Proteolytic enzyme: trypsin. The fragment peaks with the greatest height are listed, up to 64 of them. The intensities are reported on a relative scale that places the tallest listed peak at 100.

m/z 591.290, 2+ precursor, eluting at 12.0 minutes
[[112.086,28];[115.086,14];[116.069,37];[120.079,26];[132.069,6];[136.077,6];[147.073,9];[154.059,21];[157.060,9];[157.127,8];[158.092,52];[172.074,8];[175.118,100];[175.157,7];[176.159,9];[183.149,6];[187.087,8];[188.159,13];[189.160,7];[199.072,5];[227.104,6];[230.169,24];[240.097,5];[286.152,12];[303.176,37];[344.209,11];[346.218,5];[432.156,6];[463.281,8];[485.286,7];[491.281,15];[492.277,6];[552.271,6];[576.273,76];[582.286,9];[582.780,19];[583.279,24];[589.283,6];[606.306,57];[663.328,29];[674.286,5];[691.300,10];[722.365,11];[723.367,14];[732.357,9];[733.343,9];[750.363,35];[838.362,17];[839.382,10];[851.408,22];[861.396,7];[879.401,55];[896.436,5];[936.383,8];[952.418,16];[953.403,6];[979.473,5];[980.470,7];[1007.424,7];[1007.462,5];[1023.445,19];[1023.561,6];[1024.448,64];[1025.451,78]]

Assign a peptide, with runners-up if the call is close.
(tmt)-NFDGSEQR, probability 0.99

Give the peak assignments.
112.09  R-NH3 immonium
120.08  F immonium
158.09  y1-NH3+
175.12  y1+
230.17  cleaved tag
286.15  y2-NH3+
303.18  y2+
344.21  b1+
463.28  a2+
491.28  b2+
576.27  y5+
582.29  p-H2O++
582.78  p-NH3++
583.28  p-NH3++ 13C
589.28  b3-NH3+
606.31  b3+
663.33  b4+
691.30  y6+
722.37  a5+
732.36  b5-H2O+
750.36  b5+
838.36  y7+
851.41  a6+
861.40  b6-H2O+
879.40  b6+
1007.46  b7+